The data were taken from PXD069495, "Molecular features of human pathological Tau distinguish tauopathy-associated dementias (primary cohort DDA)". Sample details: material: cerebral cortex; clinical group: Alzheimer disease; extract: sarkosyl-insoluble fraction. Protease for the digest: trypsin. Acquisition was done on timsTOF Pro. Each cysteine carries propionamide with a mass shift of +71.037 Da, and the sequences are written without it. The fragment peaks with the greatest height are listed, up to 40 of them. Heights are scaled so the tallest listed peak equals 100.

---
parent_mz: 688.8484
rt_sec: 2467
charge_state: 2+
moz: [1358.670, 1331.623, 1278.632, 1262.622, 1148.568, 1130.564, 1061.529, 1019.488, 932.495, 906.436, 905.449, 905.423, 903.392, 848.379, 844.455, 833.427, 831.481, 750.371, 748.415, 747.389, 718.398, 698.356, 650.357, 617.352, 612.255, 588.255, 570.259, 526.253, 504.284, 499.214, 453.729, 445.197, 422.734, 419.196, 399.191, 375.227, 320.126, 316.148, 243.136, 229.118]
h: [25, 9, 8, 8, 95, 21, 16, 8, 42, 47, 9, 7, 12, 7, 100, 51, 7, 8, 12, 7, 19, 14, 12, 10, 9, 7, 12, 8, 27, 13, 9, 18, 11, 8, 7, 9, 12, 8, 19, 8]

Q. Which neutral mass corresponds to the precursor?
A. By the relation M = (m/z − 1.00728) × 2, M is 1375.682 Da.

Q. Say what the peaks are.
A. y3 (375.227) | y5 (617.352) | y6 (718.398) | y7 (833.427) | y8 (932.495) | y9 (1061.529) | y10 (1148.568) | b2 (229.118) | b3 (316.148) | b4 (445.197) | y10-H2O (1130.564) | b5-H2O (526.253) | int. EL (243.136)

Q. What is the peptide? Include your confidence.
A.
1. VESEVDTELEVK	99%